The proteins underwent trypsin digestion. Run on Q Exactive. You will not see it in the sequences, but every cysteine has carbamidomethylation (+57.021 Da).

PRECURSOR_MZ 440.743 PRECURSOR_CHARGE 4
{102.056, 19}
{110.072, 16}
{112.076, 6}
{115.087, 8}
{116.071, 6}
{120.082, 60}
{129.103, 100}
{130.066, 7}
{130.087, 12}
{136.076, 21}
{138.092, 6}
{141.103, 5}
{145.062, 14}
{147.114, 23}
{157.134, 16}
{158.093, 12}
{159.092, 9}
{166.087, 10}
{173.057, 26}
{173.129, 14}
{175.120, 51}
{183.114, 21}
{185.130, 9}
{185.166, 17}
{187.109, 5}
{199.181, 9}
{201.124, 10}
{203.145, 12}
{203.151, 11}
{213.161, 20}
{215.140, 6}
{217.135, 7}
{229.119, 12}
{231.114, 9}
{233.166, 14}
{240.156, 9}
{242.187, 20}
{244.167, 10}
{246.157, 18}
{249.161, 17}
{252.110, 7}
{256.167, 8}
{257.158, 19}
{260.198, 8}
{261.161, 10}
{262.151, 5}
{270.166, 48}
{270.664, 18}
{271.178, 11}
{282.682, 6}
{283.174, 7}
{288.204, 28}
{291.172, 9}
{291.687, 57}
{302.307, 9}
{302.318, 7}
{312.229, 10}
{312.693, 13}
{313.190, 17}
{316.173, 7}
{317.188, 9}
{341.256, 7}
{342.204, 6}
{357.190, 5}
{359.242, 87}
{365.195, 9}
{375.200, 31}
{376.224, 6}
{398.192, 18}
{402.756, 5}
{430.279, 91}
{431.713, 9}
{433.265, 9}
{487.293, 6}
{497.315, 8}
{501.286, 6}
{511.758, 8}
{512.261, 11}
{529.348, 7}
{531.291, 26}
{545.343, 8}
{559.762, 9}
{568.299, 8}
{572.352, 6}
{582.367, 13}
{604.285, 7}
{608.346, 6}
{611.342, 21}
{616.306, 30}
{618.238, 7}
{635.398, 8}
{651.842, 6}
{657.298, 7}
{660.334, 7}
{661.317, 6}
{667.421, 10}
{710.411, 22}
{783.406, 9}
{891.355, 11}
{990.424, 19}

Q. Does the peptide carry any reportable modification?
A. None to report.

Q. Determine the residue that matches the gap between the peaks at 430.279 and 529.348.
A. The spacing comes out at 99.069. That corresponds to valine (V), residue mass 99.068.

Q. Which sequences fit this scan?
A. IKVCIDKDSGDVAALR
Est. probability: 99%
Next best: none

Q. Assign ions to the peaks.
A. y(1)-NH3 at 158.093, y(1) at 175.120, b(2) at 242.187, int. AAL at 256.167, y(2)-NH3 at 271.178, y(2) at 288.204, b(3) at 341.256, y(3) at 359.242, y(4) at 430.279, b(4) at 501.286, y(5) at 529.348, b(11)++ at 616.306

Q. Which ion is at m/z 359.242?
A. That's y(3) at m/z 359.242, in other words the last 3 residues (ALR), charge 1+.

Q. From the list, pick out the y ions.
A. y1, y2, y3, y4 and y5.

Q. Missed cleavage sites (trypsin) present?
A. Total missed: 2 (after K2 and K7).

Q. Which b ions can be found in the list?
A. b2, b3, b4 and b11.